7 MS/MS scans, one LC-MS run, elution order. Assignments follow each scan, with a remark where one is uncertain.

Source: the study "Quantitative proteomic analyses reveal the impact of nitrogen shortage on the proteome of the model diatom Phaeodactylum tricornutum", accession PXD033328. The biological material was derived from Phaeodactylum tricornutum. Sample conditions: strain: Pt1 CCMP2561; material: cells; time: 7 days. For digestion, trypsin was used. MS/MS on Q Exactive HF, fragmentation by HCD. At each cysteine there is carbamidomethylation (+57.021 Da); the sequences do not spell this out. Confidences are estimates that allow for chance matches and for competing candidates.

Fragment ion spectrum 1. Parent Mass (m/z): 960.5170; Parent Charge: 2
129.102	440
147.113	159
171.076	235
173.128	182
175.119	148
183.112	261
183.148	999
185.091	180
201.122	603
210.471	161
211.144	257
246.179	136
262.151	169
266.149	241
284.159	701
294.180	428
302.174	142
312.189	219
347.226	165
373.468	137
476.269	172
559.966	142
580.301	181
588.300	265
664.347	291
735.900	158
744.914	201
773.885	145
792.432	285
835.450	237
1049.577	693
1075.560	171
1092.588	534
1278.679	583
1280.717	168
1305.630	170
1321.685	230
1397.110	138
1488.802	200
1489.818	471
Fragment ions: none made
First choice: none found

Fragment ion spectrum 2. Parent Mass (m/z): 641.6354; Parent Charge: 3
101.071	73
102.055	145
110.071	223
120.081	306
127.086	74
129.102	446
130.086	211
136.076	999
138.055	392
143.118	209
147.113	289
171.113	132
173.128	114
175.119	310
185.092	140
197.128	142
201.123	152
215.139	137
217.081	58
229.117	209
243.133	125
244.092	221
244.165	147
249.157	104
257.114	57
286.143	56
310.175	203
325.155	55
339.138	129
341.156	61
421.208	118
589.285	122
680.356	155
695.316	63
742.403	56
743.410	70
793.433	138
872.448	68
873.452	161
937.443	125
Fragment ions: 101.07 is immonium Q, 102.06 is immonium E, 110.07 is immonium H, 129.10 is y1-H2O, 130.09 is y1-NH3, 136.08 is immonium Y, 147.11 is y1, 310.18 is y2, 339.14 is b3, 421.21 is y3-NH3, 680.36 is y5, 793.43 is y6
First choice: SNHPGGTAYDELELQYK via the M+1 peak, very likely

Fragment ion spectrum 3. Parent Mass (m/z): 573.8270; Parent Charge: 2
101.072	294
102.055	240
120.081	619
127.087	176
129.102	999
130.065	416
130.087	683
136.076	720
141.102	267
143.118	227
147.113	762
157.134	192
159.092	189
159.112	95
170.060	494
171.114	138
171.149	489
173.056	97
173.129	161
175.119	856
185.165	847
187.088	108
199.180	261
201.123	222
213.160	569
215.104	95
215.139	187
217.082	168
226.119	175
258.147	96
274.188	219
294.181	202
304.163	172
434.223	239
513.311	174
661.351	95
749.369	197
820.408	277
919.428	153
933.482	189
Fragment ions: 129.10 is y1-H2O, 130.09 is y1-NH3, 147.11 is y1, 185.17 is a2, 213.16 is b2, 434.22 is y4, 749.37 is y7, 820.41 is y8, 933.48 is y9
First choice: LVIASLDATDK via the M+1 peak, near certain

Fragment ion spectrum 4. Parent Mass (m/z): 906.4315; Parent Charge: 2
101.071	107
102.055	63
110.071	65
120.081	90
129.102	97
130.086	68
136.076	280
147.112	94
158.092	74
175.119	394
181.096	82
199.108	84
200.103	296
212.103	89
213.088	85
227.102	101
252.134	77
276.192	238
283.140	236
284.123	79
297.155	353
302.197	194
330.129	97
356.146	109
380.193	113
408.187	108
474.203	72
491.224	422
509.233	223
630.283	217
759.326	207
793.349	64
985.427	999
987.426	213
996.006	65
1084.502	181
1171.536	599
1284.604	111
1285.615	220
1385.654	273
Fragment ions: 101.07 is immonium Q, 102.06 is a1, 136.08 is immonium Y, 158.09 is y1-NH3, 175.12 is y1, 199.11 is a2, 200.10 is internal AQ, 227.10 is b2, 297.16 is internal PAQ, 356.15 is internal PEE, 408.19 is b4-H2O, 509.23 is b5-H2O, 630.28 is y4, 759.33 is y5, 985.43 is y7, 1084.50 is y8, 1171.54 is y9, 1284.60 is y10, 1285.62 is y10 isotope, 1385.65 is y11
First choice: EPAQTISVPEEYYER via the M+1 peak, near certain

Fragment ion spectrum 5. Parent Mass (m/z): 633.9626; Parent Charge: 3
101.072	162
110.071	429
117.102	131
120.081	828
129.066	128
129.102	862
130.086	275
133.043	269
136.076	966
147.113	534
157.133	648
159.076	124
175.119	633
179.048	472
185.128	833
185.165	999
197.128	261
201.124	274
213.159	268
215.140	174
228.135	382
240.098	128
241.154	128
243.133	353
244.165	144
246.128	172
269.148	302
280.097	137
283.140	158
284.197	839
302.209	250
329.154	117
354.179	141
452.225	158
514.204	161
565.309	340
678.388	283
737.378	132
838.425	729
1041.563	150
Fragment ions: 101.07 is immonium Q, 133.04 is immonium C(cam), 136.08 is immonium Y, 157.13 is a2, 175.12 is y1, 185.13 is b2, 452.23 is y3, 565.31 is y4, 678.39 is y5, 838.43 is y6
First choice: AIEQGNDM[Oxidation]SVCLLNYR via the M+1 peak, very likely

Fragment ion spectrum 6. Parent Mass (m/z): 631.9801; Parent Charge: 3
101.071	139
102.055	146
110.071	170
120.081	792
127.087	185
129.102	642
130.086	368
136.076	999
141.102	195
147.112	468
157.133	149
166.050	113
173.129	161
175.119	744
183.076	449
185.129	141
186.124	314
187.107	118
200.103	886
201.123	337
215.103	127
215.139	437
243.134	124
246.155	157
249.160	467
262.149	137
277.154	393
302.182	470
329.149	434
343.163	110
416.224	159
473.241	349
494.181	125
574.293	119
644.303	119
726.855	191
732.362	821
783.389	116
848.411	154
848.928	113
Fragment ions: 101.07 is immonium Q, 102.06 is immonium E, 175.12 is y1, 183.08 is b2-NH3, 200.10 is b2, 329.15 is b3, 343.16 is internal TGPS, 416.22 is y4, 473.24 is y5, 574.29 is y6, 726.86 is y15++, 732.36 is y8, 783.39 is y16++, 848.41 is b8
First choice: AQELGVDLNTVTGTGPSGR with a sodium ion in place of a proton (+21.982 Da); the site is not settled, very likely

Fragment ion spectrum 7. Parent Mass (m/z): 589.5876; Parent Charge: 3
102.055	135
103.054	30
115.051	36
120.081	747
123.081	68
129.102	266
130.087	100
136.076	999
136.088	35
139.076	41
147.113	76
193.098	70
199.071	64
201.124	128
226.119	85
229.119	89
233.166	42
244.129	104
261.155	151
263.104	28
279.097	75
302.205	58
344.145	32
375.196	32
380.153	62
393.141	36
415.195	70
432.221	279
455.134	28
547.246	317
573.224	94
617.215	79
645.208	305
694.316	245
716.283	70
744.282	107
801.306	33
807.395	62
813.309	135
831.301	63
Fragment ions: 102.06 is immonium E, 115.05 is b2, 120.08 is immonium F, 129.10 is y1-H2O, 130.09 is y1-NH3, 136.08 is immonium Y, 147.11 is y1, 201.12 is internal DL-CO, 229.12 is internal DL, 244.13 is y2-NH3, 261.16 is y2, 263.10 is internal FD, 279.10 is internal YD, 375.20 is y3, 393.14 is b4, 415.20 is y4-NH3, 432.22 is y4, 455.13 is internal D[Cation:Al]VSE, 547.25 is y5, 617.22 is a6, 645.21 is b6, 694.32 is y6, 716.28 is a7, 744.28 is b7, 807.40 is y7, 813.31 is b8-H2O, 831.30 is b8
First choice: GGYDLDVSELFDGNNK with an aluminium ion in place of three protons (+23.958 Da); the site is not settled, very likely